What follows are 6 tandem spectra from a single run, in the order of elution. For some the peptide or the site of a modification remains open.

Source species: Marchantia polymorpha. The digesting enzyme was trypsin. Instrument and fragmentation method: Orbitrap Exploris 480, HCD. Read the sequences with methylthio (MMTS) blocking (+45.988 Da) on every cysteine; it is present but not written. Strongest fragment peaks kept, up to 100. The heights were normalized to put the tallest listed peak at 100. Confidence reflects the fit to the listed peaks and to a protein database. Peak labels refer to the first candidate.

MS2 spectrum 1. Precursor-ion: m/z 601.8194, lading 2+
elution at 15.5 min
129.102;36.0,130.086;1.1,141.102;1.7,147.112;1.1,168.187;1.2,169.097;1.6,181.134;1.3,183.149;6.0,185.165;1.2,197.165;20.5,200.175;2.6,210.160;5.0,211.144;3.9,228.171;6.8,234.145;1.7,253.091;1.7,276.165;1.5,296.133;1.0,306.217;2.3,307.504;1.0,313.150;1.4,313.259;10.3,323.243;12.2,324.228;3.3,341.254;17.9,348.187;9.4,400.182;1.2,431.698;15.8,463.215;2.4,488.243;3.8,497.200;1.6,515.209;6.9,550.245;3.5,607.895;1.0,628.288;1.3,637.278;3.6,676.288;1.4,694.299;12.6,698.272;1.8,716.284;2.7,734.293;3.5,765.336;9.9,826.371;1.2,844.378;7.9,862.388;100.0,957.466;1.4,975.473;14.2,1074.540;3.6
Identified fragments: -
Best candidate: none found

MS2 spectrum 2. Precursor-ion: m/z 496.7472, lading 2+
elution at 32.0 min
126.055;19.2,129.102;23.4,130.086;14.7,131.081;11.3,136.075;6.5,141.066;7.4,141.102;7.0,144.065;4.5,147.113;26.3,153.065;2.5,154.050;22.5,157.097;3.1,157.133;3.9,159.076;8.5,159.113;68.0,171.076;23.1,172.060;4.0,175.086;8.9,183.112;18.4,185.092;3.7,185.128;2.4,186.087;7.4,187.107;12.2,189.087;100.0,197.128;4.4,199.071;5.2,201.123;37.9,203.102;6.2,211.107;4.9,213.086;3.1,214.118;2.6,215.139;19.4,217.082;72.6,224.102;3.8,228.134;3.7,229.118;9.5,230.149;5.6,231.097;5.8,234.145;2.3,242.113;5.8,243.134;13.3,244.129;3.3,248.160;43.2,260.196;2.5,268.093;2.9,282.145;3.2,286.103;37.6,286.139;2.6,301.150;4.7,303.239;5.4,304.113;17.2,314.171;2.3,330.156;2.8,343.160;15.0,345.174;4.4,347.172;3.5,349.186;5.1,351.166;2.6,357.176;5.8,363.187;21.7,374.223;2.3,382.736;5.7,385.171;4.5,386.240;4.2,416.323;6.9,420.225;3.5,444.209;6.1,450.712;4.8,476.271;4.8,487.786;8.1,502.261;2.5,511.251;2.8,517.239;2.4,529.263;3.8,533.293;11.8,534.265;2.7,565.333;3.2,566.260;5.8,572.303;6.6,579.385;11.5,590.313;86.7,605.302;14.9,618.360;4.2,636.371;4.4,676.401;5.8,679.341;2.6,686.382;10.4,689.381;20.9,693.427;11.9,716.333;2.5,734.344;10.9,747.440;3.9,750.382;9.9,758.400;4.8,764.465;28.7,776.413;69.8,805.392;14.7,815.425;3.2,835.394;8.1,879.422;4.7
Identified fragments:
147.113,y(1) +K
248.160,y(2) +T
363.187,y(3) +D
476.271,y(4) +I
533.293,y(5) +G
590.313,y(6) +G
689.381,y(7) +V
776.413,y(8) +S
217.082,b(2) +SE
304.113,b(3) +S
129.102,y(1)-H2O
130.086,y(1)-NH3
230.149,y(2)-H2O
345.174,y(3)-H2O
572.303,y(6)-H2O
758.400,y(8)-H2O
199.071,b(2)-H2O
286.103,b(3)-H2O
385.171,b(4)-H2O
189.087,a(2)
157.097,int(VG)
159.113,int(SV-CO)
187.107,int(SV)
201.123,int(ID-CO)
214.118,int(VGG)
228.134,int(GGI)
229.118,int(ID)
244.129,int(SVG)
286.139,int(GID)
301.150,int(SVGG)
343.160,int(GGID)
Best candidate: SESVGGIDTK (99%)
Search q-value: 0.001 | Source protein: phosphoribosylformylglycinamidine synthase (AXG93_2015s1190, A0A176W4C9)

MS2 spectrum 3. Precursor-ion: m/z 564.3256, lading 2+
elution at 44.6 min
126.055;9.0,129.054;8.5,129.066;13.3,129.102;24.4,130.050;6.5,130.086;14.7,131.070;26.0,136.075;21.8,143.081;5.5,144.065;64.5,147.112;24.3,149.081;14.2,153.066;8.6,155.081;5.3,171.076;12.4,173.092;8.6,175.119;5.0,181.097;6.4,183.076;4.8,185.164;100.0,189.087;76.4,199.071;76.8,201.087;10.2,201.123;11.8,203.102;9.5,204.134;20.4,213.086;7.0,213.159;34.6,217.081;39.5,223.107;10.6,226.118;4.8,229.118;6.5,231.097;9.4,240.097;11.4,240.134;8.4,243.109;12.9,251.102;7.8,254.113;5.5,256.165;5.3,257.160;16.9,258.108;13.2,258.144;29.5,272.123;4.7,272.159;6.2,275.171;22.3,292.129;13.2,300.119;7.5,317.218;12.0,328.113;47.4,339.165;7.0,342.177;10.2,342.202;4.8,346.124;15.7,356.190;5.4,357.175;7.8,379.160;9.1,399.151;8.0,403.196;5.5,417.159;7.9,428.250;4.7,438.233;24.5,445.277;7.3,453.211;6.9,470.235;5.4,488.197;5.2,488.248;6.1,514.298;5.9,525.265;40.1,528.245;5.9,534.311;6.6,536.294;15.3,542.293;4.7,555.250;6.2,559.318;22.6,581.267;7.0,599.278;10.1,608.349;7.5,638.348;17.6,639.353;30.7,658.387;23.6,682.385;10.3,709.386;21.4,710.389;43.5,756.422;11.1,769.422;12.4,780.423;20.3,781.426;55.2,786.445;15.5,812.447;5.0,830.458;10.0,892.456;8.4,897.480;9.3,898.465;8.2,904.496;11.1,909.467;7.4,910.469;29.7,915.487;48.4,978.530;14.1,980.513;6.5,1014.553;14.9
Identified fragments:
147.112,y(1) +K
204.134,y(2) +G
317.218,y(3) +I
445.277,y(4) +Q
559.318,y(5) +N
658.387,y(6) +V
786.445,y(7) +Q
915.487,y(8) +E
1014.553,y(9) +V
213.159,b(2) +IV
342.202,b(3) +E
129.102,y(1)-H2O
130.086,y(1)-NH3
428.250,y(4)-NH3
542.293,y(5)-NH3
769.422,y(7)-NH3
897.480,y(8)-H2O
898.465,y(8)-NH3
185.164,a(2)
339.165,int(VEQ-H2O)
342.177,int(QVN)
356.190,int(NQI)
357.175,int(VEQ)
470.235,int(QVNQ)
Best candidate: IVEQVNQIGK (99%)
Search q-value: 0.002 | Source protein: GRAM domain-containing protein (AXG93_392s1190, A0A176WSL9)
Likely co-fragmented peptide: DTEAALSYQK, charge 2, m/z 563.27; its peaks: b(2) 217.081, y(2) 275.171, b(3) 346.124, b(4) 417.159, y(3) 438.233, b(5) 488.197, y(4) 525.265, y(5) 638.348, y(6) 709.386, y(7) 780.423, y(8) 909.467

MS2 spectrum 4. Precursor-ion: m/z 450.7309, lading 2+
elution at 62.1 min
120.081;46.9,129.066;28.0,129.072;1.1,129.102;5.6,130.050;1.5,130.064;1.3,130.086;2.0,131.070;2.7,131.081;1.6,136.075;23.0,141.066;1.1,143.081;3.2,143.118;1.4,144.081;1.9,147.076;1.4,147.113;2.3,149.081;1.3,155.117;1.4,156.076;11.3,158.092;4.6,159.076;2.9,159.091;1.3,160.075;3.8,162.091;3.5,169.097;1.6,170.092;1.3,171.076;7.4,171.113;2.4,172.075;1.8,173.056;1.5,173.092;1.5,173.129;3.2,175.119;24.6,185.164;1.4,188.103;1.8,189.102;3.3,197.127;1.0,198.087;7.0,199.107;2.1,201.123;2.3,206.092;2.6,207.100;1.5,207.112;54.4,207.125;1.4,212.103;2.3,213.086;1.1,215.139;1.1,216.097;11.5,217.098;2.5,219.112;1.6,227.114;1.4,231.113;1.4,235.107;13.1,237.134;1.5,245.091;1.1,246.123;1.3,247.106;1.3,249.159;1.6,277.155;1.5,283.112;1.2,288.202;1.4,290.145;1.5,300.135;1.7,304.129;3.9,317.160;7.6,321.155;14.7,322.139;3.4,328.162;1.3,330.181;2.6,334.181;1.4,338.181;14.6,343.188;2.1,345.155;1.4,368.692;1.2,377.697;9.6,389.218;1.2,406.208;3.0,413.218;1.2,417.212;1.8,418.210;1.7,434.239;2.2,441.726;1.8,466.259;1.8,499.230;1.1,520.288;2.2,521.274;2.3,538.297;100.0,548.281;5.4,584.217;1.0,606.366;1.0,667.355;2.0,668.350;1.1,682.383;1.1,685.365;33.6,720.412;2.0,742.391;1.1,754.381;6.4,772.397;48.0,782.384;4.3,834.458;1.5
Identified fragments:
175.119,y(1) +R
338.181,y(2) +Y
538.297,y(4) +SL
685.365,y(5) +F
343.188,y(5)++
772.397,y(6) +S
129.066,b(2) +GA
216.097,b(3) +S
158.092,y(1)-NH3
321.155,y(2)-NH3
434.239,y(3)-NH3
520.288,y(4)-H2O
521.274,y(4)-NH3
667.355,y(5)-H2O
334.181,y(5)-H2O++
754.381,y(6)-H2O
377.697,y(6)-H2O++
413.218,y(7)-H2O++
198.087,b(3)-H2O
345.155,b(4)-H2O
188.103,a(3)
441.726,precursor-H2O++
131.081,int(AS-CO)
141.066,int(AS-H2O)
159.076,int(AS)
173.129,int(SL-CO)
201.123,int(SL)
207.112,int(SF-CO)
217.098,int(SF-H2O)
235.107,int(SF)
249.159,int(LY-CO)
277.155,int(LY)
304.129,int(SFS-H2O)
322.139,int(SFS)
120.081,Imm-F
136.075,Imm-Y
Best candidate: GASFSLYR (85%)
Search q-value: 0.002

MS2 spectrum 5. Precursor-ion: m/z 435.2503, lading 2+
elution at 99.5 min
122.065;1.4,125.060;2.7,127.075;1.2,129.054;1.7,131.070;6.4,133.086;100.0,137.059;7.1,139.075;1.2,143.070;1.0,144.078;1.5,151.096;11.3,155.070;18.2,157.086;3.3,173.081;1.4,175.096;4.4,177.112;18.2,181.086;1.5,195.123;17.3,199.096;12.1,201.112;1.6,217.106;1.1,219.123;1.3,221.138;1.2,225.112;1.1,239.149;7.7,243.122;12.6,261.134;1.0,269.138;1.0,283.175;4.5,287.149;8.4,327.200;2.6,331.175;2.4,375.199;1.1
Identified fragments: -
Best candidate: no peptide assigned

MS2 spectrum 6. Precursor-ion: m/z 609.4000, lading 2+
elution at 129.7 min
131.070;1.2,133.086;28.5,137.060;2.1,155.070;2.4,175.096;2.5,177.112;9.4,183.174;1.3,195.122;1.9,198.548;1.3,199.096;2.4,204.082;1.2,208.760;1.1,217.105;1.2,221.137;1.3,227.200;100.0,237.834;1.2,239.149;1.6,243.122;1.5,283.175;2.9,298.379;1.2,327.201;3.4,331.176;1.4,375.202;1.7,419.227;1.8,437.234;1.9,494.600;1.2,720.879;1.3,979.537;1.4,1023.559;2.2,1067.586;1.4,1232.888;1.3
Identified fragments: -
Best candidate: no confident match